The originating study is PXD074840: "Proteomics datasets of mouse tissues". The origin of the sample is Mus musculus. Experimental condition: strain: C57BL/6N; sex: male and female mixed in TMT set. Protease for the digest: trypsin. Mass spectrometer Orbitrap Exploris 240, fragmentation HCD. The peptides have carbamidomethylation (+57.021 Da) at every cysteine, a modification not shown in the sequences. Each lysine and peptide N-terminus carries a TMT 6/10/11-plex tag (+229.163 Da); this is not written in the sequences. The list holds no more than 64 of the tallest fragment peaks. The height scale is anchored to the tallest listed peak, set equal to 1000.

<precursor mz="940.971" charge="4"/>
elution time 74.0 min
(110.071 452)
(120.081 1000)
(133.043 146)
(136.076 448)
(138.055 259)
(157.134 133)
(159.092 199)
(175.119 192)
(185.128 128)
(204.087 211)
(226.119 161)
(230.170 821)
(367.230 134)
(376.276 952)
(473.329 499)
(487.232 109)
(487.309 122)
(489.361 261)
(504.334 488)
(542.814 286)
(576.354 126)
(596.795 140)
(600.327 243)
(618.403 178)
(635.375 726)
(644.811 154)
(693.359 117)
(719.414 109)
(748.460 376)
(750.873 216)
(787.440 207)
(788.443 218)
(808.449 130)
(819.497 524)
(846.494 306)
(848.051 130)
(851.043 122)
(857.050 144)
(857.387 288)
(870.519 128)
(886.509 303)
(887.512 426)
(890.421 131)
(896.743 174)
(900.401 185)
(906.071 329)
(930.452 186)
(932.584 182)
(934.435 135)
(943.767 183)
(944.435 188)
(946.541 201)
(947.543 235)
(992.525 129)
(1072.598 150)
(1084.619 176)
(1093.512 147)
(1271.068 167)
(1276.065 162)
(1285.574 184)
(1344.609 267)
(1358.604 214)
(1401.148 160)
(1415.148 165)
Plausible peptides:
#1 IRLEEVDDADDYDNRESGCSFLLALMQK (90%)
Modified residues: only the fixed ones | Share of listed intensity explained: 53% | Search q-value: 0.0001 | Source protein: Calpain-1 catalytic subunit (Capn1, O35350) | Protein positions: 399-426 | Protein's organism: Mus musculus | Residues the ladder does not order: I1-E5, V6-D7, A9-D10, Y12-S20
Annotated peaks:
(110.071 452) n/a
(120.081 1000) Imm-F
(133.043 146) Imm-C(cam)
(136.076 448) Imm-Y
(138.055 259) n/a
(157.134 133) int LA-CO
(159.092 199) n/a
(175.119 192) n/a
(185.128 128) int LA
(204.087 211) n/a
(226.119 161) n/a
(230.170 821) whole tag
(367.230 134) n/a
(376.276 952) y1
(473.329 499) n/a
(487.232 109) n/a
(487.309 122) y2-NH3
(489.361 261) n/a
(504.334 488) y2
(542.814 286) b7^2+
(576.354 126) n/a
(596.795 140) n/a
(600.327 243) b8^2+
(618.403 178) n/a
(635.375 726) y3
(644.811 154) n/a
(693.359 117) b10^2+
(719.414 109) n/a
(748.460 376) y4
(750.873 216) b11^2+
(787.440 207) n/a
(788.443 218) n/a
(808.449 130) n/a
(819.497 524) y5
(846.494 306) n/a
(848.051 130) n/a
(851.043 122) n/a
(857.050 144) b20^3+
(857.387 288) b20^3+ isotope
(870.519 128) b5
(886.509 303) n/a
(887.512 426) n/a
(890.421 131) n/a
(896.743 174) n/a
(900.401 185) n/a
(906.071 329) b21^3+
(930.452 186) n/a
(932.584 182) y6
(934.435 135) n/a
(943.767 183) b22^3+
(944.435 188) n/a
(946.541 201) n/a
(947.543 235) n/a
(992.525 129) n/a
(1072.598 150) n/a
(1084.619 176) b7
(1093.512 147) n/a
(1271.068 167) n/a
(1276.065 162) b20-H2O^2+
(1285.574 184) n/a
(1344.609 267) n/a
(1358.604 214) b21^2+
(1401.148 160) n/a
(1415.148 165) b22^2+